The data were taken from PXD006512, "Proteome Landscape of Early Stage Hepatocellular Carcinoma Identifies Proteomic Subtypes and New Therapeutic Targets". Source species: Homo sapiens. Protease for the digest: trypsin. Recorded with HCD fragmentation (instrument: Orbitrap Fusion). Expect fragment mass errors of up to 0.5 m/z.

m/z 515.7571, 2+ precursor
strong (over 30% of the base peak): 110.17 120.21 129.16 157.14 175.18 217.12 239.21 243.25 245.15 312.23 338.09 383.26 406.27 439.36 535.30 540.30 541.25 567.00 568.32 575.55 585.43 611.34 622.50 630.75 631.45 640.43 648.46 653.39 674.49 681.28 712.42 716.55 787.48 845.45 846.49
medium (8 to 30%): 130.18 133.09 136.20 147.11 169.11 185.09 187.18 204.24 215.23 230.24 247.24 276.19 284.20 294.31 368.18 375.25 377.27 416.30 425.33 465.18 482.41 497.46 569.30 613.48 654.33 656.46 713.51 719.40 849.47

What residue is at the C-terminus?
Lysine (K)

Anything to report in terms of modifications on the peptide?
Yes. Reportable: cyclisation to pyroglutamate on the N-terminus.

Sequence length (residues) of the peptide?
10 residues.

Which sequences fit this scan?
  [Gln->pyro-Glu]-QSLAIESDGK [firm]

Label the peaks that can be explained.
129.16 y1-18 | 147.11 y1 | 187.18 y2-17 | 204.24 y2 | 284.20 a3 | 312.23 b3 | 383.26 b4 | 406.27 y4 | 535.30 y5 | 648.46 y6 | 712.42 b7 | 713.51 b7 iso1 | 719.40 y7

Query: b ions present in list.
b3, b4 and b7.